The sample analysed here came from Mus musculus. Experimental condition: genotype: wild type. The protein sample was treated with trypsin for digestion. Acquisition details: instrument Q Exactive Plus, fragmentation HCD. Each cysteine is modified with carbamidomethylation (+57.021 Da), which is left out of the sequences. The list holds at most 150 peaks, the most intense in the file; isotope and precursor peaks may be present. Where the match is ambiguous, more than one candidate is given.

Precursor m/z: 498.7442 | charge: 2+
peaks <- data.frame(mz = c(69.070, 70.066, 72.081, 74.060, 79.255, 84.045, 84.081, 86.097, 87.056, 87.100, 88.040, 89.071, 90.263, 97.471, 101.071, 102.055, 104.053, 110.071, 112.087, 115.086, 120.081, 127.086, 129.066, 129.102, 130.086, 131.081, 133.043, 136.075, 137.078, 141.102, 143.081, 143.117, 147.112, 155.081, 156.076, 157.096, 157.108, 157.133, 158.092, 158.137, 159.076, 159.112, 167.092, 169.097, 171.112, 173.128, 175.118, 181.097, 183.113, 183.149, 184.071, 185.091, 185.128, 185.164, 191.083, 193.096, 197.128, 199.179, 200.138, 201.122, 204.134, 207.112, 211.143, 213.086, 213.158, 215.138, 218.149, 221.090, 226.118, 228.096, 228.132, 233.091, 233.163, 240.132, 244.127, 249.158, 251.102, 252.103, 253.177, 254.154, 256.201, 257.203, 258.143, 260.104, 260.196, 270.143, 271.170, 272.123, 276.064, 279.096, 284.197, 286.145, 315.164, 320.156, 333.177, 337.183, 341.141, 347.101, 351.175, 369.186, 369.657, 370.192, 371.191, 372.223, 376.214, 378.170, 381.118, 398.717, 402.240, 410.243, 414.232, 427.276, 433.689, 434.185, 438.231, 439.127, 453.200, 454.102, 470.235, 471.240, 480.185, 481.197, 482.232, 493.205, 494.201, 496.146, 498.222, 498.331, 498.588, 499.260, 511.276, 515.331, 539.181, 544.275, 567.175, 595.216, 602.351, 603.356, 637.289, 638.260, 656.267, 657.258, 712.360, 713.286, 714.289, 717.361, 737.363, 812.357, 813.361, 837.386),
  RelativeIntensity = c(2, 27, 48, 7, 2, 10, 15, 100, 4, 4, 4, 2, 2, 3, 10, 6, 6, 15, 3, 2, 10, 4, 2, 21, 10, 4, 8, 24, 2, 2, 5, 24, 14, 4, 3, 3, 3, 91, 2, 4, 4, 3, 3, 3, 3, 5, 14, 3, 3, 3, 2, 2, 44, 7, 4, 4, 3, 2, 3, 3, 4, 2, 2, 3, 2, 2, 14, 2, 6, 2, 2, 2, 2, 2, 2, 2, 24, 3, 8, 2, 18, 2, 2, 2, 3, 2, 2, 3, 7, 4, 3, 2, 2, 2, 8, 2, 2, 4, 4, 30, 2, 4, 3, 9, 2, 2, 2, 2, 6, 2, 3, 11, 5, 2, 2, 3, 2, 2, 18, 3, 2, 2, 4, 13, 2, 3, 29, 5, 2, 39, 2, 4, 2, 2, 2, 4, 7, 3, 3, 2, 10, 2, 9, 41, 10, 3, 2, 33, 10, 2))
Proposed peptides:
- AIVGYCDAK: confident, 99%
Mods: only the fixed ones
Elemental formula: C43H69N11O14S
Precursor error: -0.8 ppm
Intensity explained: 52%
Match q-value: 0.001
Species: Mus musculus
Observed mass: 995.474 Da
Cleavage: one end was not made by the enzyme
Order taken from the database: A1-I2
Marked peaks:
72.081 → imm(V)
84.081 → imm(K-NH3)
86.097 → imm(L/I)
87.100 → imm(L/I) isotope
88.040 → imm(D)
129.102 → y1-H2O
130.086 → y1-NH3
133.043 → imm(C(cam))
136.075 → imm(Y)
137.078 → imm(Y) isotope
147.112 → y1
157.096 → VG internal
157.133 → a2
158.137 → a2 isotope
185.128 → b2
185.164 → IV-CO internal
193.096 → GY-CO internal
200.138 → y2-H2O
201.122 → y2-NH3
213.158 → IV internal
218.149 → y2
221.090 → GY internal
256.201 → a3
257.203 → a3 isotope
276.064 → CD internal
284.197 → b3
315.164 → y3-H2O
333.177 → y3
347.101 → CDA internal
381.118 → GYC internal
439.127 → YCD internal
493.205 → y4
496.146 → GYCD internal
638.260 → y5-H2O
656.267 → y5
713.286 → y6
714.289 → y6 isotope
812.357 → y7
813.361 → y7 isotope